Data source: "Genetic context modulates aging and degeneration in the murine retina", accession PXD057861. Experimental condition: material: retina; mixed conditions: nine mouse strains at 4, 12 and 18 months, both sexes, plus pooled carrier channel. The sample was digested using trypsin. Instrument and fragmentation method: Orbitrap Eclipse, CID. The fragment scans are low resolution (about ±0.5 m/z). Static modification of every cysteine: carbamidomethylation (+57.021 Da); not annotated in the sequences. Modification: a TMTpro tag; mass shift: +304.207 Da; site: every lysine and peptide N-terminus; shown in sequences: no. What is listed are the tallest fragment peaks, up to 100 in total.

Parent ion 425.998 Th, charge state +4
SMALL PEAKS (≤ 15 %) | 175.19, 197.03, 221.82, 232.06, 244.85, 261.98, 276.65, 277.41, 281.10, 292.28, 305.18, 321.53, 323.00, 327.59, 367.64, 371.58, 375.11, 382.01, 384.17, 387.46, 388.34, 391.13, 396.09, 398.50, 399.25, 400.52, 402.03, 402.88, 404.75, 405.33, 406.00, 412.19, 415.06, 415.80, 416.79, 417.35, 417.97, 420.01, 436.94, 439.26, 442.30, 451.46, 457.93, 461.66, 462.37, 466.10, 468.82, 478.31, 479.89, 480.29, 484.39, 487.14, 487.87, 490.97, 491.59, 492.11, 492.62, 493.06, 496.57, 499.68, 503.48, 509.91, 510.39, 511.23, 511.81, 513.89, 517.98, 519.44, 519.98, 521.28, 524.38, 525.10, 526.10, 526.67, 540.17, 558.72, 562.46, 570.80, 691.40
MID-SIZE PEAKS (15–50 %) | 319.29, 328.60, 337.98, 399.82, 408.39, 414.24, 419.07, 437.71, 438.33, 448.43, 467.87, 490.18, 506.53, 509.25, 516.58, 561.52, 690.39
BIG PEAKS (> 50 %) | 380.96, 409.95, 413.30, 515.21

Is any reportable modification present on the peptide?
No, none.

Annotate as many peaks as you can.
175.19 -> y1 +R | 319.29 -> y3 +SG | 448.43 -> y4 +E | 561.52 -> y5 +I | 690.39 -> y6 +E | 506.53 -> b3++ +HKH | 509.91 -> b8+++ | 562.46 -> y5 13C | 691.40 -> y6 13C

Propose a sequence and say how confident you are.
HKHEIESGR [almost certain]

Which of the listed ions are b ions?
b3 and b8.

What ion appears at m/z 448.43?
The identity of the m/z 448.43 peak is y4: the last 4 residues (ESGR), charge 1+.

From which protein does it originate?
GTP-binding protein 1 (Gtpbp1, O08582), residues 199 to 207.

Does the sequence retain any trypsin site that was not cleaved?
1; cleavage was missed after K2.